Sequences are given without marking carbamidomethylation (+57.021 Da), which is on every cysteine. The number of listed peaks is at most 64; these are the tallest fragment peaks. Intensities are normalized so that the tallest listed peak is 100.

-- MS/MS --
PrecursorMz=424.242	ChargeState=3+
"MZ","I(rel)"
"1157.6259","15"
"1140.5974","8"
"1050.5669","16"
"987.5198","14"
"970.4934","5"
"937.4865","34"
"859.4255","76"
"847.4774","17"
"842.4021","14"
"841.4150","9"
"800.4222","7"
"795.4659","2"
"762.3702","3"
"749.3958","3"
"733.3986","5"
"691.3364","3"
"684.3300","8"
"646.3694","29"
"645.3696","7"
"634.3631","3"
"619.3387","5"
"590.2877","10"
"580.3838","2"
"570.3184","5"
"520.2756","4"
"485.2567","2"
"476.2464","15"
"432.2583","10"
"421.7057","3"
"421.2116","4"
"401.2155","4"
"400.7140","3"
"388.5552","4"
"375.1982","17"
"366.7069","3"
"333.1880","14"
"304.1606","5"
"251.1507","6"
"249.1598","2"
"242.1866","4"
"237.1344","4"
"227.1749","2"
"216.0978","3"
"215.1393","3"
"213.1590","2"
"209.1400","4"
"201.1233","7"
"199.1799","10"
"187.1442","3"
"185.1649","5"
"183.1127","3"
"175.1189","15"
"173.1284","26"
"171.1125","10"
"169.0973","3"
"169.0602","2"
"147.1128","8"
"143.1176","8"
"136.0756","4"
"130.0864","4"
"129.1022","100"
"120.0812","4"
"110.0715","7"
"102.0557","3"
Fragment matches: 102.0557 [immonium E]; 143.1176 [a2]; 171.1125 [b2]; 175.1189 [y1]; 304.1606 [y2]; 375.1982 [y3]; 421.2116 [y8-H2O++]; 421.7057 [y8-NH3++]; 476.2464 [y4]; 485.2567 [y9-H2O++]; 580.3838 [b6]; 590.2877 [y5]; 691.3364 [y6]; 762.3702 [y7]; 795.4659 [b8]; 841.4150 [y8-H2O]; 842.4021 [y8-NH3]; 859.4255 [y8]; 970.4934 [y9-NH3]; 987.5198 [y9]; 1140.5974 [y11-NH3]; 1157.6259 [y11]
ID: IGLKPATNTAER
Confidence in the match: 99%
Modified residues: none | Calculated monoisotopic mass: 1269.7041 Da | Intensity explained: 38% | Bonds covered: 11 of 11 | Protein: Transcription initiation factor IIE subunit beta (At4g20330, A0A178UVI2) | Protein positions: 227-238 | Residues the ladder does not order: none

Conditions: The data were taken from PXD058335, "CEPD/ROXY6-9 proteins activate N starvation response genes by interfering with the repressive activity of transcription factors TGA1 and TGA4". Sample: Arabidopsis thaliana. Sample details: strain: Col-0; material: root; treatment: biotin 150 µM, 1 h; extract: streptavidin pull-down of biotinylated proteins. Cleaved with trypsin. Measured on Q Exactive HF. Peaks come from MaxQuant's processed lists, in which most multiply charged fragments are given as 1+.